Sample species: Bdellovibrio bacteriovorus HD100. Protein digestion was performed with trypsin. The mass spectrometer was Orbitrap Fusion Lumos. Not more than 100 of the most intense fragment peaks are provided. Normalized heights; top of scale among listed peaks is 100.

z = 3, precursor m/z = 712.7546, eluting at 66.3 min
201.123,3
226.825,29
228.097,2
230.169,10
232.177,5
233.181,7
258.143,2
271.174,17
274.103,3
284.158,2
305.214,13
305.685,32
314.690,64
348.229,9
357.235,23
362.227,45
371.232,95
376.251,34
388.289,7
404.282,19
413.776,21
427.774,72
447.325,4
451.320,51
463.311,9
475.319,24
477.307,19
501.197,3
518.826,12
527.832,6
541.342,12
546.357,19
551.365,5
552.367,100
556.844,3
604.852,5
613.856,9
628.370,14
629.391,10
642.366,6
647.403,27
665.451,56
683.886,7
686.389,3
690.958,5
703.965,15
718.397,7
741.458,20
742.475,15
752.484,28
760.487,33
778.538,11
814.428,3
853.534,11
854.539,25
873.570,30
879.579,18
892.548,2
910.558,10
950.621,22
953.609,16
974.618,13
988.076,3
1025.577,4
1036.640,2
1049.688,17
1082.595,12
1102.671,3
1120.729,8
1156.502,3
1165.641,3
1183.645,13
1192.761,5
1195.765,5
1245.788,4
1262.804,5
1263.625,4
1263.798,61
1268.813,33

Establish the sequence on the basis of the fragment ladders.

Given a precursor m/z of 712.7546 and a charge of 3+, the neutral mass equals 2135.242 Da.

Take water plus a proton (19.018) as the start and read the y series from the C-terminus:
y1 451.320: +432.302 = K(+304.21)
y2 552.367: +101.047 = T
y3 665.451: +113.084 = L/I
y4 752.484: +87.033 = S
y5 853.534: +101.050 = T
y6 910.558: +57.024 = G
y7 1025.577: +115.019 = D
y8 1082.595: +57.018 = G
y9 1183.645: +101.050 = T
Gap between the last y ion and the whole peptide (MH+): 952.60 = an open gap

Stepping through the b ions from the N-terminus, beginning from a proton (1.007):
b1 404.282: +403.275 = V with the terminal +304.21
b2 541.342: +137.060 = H
b3 628.370: +87.028 = S
b4 741.458: +113.088 = L/I
b5 854.539: +113.081 = L/I
b6 953.609: +99.070 = V

The peptide comes out as [TMTpro]-VHSLLVTGDGTSLTK[TMTpro], calculated mass 2135.245 Da. Note that the steps do not separate L from I.

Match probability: 0.99
Fragment assignments:
- y(1) +K[TMTpro], 451.320
- y(2) +T, 552.367
- y(3) +L, 665.451
- y(4) +S, 752.484
- y(5) +T, 853.534
- y(6) +G, 910.558
- y(7) +D, 1025.577
- y(8) +G, 1082.595
- y(9) +T, 1183.645
- b(1) +[TMTpro]-V, 404.282
- b(2) +H, 541.342
- b(2)++, 271.174
- b(3) +S, 628.370
- b(3)++, 314.690
- b(4) +L, 741.458
- b(4)++, 371.232
- b(5) +L, 854.539
- b(5)++, 427.774
- b(6) +V, 953.609
- b(6)++, 477.307
- b(7)++ +T, 527.832
- b(9)++ +GD, 613.856
- b(10)++ +G, 642.366
- y(6)-H2O, 892.548
- y(9)-H2O, 1165.641
- b(3)-H2O++, 305.685
- b(4)-H2O++, 362.227
- b(7)-H2O, 1036.640
- b(7)-H2O++, 518.826
- b(9)-H2O++, 604.852
- b(11)-H2O++, 683.886
- internal SL, 201.123
- internal VTG, 258.143
- internal TGD, 274.103
- tag ion, 305.214
Likely interfering peptide: [TMTpro]-AVATIITK[TMTpro], 2+, precursor 712.97. Ions: b(2) 475.319, b(3) 546.357, b(4) 647.403, b(5) 760.487, y(4) 778.538, b(6) 873.570, y(5) 879.579, y(6) 950.621, b(7) 974.618, y(7) 1049.688